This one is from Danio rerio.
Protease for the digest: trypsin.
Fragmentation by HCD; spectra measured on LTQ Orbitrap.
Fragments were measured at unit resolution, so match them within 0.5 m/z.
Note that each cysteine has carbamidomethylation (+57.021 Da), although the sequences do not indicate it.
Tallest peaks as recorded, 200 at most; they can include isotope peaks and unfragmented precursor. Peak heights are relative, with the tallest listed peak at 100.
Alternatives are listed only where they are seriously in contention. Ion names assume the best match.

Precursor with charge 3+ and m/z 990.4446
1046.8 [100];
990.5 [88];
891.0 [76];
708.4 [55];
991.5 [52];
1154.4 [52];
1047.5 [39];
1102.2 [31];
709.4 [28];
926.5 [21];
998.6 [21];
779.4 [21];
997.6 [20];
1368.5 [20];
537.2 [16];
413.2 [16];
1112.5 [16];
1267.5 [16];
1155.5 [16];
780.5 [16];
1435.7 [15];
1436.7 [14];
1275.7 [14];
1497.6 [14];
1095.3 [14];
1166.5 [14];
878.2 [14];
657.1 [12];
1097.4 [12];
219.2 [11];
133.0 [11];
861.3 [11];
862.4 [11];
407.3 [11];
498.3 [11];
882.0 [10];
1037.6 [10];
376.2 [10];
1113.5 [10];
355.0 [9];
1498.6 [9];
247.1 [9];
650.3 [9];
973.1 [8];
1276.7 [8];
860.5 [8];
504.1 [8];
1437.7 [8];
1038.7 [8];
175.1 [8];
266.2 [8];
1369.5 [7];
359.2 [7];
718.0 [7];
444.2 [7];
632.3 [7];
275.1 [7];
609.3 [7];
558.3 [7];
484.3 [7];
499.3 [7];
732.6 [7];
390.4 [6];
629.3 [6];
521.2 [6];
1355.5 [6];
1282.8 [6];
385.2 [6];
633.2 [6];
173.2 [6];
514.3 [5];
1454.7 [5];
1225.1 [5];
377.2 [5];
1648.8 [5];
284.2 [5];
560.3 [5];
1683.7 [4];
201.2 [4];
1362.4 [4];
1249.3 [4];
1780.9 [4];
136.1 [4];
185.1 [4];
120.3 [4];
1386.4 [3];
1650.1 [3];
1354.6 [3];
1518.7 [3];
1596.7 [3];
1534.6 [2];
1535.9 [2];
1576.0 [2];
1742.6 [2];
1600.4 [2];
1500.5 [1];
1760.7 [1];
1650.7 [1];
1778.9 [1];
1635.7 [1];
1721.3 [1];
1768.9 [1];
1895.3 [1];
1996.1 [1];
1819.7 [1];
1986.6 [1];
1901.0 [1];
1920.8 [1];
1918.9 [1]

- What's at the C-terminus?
  Arginine, written R.

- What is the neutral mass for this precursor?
  It is 2968.312 Da, since (m/z − 1.00728) × 3 gives that value.

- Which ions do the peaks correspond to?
  175.1 is y1 | 498.3 is y4 | 708.4 is y6 | 355.0 is y6++ | 779.4 is y7 | 390.4 is y7++ | 926.5 is y8 | 997.6 is y9 | 1112.5 is y10 | 1275.7 is y11 | 1435.7 is y12 | 1648.8 is y14 | 1046.8 is y18++ | 1225.1 is y21++ | 1362.4 is y23++ | 247.1 is b2 | 407.3 is b3 | 521.2 is b4 | 1534.6 is b13 | 1037.6 is y18-H2O++ | 860.5 is b7-H2O | 861.3 is b7-NH3 | 219.2 is a2 | 136.1 is imm. Y | 709.4 is y6 isotope | 1113.5 is y10 isotope | 1276.7 is y11 isotope | 1436.7 is y12 isotope

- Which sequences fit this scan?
  FVCNTQQPGCENVCYDAFAPLSHVR (prob. 99%)